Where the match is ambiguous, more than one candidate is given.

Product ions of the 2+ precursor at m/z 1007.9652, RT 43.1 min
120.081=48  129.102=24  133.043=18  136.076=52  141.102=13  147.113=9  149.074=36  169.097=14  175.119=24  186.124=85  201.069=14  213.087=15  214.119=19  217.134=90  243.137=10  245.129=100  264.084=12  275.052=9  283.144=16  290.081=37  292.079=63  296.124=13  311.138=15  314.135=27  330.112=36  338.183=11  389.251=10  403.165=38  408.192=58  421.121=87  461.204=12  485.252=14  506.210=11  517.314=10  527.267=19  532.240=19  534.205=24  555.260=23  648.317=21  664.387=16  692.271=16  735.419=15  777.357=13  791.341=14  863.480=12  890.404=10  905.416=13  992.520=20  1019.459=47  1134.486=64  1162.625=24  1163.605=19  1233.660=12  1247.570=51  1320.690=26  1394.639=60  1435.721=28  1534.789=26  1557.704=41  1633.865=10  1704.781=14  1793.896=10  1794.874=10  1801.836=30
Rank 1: NVPFYFIDNQEYFYR (probable)
Modifications: none
Bond coverage: 13 of 14
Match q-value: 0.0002
Precursor neutral mass: 2013.916 Da
Residues the ladder does not order: N1-V2
Fragment annotation: immonium F = 120.081, immonium Y = 136.076, y1 = 175.119, a2 = 186.124, b2 = 214.119, y2 = 338.183, int PFY = 408.192, y3 = 485.252, int PFYF = 555.260, y4 = 648.317, y5 = 777.357, y6 = 905.416, y7 = 1019.459, y8 = 1134.486, y9 = 1247.570, y10 = 1394.639, y11 = 1557.704, y12 = 1704.781, y13 = 1801.836
Probably co-isolated: MC[+57.0215]ELYPDTFAC[+57.0215]VVDSAGIEQAFQNKK/3 at m/z 1007.80, with y1 = 147.113, b2 = 292.079, y3 = 389.251, b3 = 421.121, b4 = 534.205, y6 = 735.419, y7 = 863.480, y8 = 992.520, y10 = 1162.625, y11 = 1233.660, y12 = 1320.690, y13 = 1435.721, y14 = 1534.789, y15 = 1633.865, y16 = 1793.896

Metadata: For digestion, trypsin was used. The instrument in this experiment was Q Exactive HF; ions were fragmented by HCD.